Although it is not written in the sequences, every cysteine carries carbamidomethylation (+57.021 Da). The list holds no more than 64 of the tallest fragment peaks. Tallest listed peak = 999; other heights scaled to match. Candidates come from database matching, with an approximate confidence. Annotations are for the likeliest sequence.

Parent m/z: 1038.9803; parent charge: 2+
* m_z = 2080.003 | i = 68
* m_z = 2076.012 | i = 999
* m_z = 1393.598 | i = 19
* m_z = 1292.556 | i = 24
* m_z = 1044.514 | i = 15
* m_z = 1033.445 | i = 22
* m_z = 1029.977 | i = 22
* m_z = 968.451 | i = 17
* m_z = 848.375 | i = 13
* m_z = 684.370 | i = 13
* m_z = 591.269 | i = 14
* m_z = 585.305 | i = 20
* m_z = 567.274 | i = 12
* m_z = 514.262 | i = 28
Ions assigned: 591.269: y5, 848.375: y8, 1033.445: y11, 1292.556: y14, 1393.598: y15, 514.262: b6, 585.305: b7, 684.370: b8, 1044.514: b12, 1029.977: parent-H2O++
Shortlist:
1) AAGSLNAVTGAMGGAAADADETR 0.90
Modified residues: none | Elemental formula: C82H137N27O34S | Precursor mass error: -3.9 ppm | Matched intensity: 15% | From protein: Methyl-accepting chemotaxis protein (CCNA_02935, A0A0H3CDH1) | Precursor neutral mass: 2075.946 Da | Order taken from the database: A1-N6, G10-M12, G13-A15, A16-D18, A19-R23

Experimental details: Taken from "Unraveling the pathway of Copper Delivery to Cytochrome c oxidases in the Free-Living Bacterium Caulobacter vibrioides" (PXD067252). This sample is of Caulobacter vibrioides NA1000 origin. The digesting enzyme was trypsin. The peptides were measured on timsTOF Pro.